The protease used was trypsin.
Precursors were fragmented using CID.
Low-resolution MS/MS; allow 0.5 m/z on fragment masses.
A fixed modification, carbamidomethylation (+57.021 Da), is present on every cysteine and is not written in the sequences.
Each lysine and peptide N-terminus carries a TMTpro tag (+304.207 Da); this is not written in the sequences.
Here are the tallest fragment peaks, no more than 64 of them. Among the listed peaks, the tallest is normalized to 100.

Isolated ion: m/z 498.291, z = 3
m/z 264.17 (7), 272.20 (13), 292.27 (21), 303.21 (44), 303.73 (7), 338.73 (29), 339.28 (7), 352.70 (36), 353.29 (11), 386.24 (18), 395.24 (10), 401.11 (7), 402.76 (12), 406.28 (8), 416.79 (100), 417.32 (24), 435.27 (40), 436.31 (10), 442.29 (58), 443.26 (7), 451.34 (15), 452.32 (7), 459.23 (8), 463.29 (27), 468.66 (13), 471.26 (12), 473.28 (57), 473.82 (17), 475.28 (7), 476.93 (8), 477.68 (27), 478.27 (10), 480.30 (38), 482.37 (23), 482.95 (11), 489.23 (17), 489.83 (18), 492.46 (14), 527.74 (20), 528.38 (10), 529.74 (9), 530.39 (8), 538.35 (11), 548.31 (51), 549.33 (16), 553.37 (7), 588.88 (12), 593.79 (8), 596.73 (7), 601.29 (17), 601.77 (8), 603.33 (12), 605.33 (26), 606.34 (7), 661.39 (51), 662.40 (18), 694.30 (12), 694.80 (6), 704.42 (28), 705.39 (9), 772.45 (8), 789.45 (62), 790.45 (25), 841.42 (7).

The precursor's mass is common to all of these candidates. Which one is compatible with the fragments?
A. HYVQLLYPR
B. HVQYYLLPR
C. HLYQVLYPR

A

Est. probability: 0.99
Peak labels: y2 = 272.20; y3 = 435.27; y4 = 548.31; y5 = 661.39; y6 = 789.45; y6^2+ = 395.24; b1 = 442.29; b2 = 605.33; b2^2+ = 303.21; b3 = 704.42; b3^2+ = 352.70; b4^2+ = 416.79; b5^2+ = 473.28; b6^2+ = 529.74; y6-NH3 = 772.45; precursor-H2O^3+ = 492.46; y3 isotope = 436.31; b1 isotope = 443.26; y4 isotope = 549.33; b2 isotope = 606.34; y5 isotope = 662.40; b3 isotope = 705.39; y6 isotope = 790.45